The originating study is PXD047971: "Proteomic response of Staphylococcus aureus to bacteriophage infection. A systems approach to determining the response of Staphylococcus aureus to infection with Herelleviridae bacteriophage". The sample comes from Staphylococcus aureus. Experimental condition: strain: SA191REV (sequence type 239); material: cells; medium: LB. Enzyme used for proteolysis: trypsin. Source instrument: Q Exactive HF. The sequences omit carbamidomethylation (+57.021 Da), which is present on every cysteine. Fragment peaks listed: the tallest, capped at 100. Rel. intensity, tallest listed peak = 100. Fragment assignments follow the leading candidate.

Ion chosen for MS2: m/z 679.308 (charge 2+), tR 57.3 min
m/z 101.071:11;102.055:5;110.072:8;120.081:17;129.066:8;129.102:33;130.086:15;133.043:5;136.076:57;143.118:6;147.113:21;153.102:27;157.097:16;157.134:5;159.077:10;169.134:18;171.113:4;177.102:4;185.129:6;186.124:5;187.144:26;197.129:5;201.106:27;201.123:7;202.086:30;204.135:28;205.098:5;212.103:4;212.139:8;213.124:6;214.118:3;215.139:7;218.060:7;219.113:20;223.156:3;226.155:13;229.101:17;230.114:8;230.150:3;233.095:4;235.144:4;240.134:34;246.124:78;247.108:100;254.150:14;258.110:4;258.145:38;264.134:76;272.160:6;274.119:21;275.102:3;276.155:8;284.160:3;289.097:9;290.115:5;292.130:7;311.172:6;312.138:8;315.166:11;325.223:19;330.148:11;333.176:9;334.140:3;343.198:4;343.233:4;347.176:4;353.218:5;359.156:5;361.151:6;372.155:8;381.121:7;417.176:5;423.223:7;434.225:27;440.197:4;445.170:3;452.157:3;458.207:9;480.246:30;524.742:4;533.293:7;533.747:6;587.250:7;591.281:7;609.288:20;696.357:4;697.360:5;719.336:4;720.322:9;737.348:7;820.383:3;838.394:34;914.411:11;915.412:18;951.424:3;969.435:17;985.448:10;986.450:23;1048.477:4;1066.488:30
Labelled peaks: a1 at 101.071, immonium E at 102.055, immonium F at 120.081, y1-H2O at 129.102, y1-NH3 at 130.086, immonium Y at 136.076, y1 at 147.113, y2-H2O at 258.145, a2 at 264.134, b2-H2O at 274.119, b2-NH3 at 275.102, y2 at 276.155, b2 at 292.130, int(PMT-H2O) at 312.138, int(PMT) at 330.148, int(EGF) at 334.140, int(TQE) at 359.156, int(MTQ) at 361.151, b3-NH3 at 372.155, y3 at 423.223, int(PMTQ) at 458.207, y4 at 480.246, y9-H2O++ at 524.742, y9++ at 533.747, int(PMTQE) at 587.250, y5-H2O at 591.281, y5 at 609.288, y6-H2O at 719.336, y6-NH3 at 720.322, y6 at 737.348, y7-H2O at 820.383, y7 at 838.394, y8-H2O at 951.424, y8 at 969.435, y9-H2O at 1048.477, y9 at 1066.488
Leading candidate: QYPMTQEGFEK, very high
Chemical formula: C60H88N14O20S; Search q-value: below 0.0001; Source protein: Transcription elongation factor GreA (greA, P64283); Residues: 6-16; Precursor neutral mass: 1356.601 Da; Stretches of unproven order: Q1-Y2
Apparently also in the isolation window: VGTIAGCYVTEGK/2 at m/z 677.84, with b2 at 157.097, y2 at 204.135, y3 at 333.176, y4 at 434.225, y5 at 533.293, y6 at 696.357